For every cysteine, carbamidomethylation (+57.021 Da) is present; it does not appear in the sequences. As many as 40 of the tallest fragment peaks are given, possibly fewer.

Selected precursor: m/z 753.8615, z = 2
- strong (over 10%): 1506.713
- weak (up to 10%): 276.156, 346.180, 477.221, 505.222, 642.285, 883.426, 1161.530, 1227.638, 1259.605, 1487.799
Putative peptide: MK(+86.04)MFQLHNDEK 35%; or none of these 65%
Ions assigned: y2 = 276.156, b2 = 346.180, b3 = 477.221, y4 = 505.222, y5 = 642.285, y7 = 883.426, y9 = 1161.530, prec = 1506.713

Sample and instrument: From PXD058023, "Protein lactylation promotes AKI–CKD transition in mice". Organism of origin: Mus musculus. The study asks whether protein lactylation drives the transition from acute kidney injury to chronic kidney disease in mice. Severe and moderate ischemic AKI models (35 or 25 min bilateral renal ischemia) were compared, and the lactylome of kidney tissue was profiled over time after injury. Sample conditions: material: kidney. Peptides were generated by digestion with trypsin. The data come from timsTOF Pro. The peak lists were processed by MaxQuant, which moves fragments of known charge to their 1+ m/z.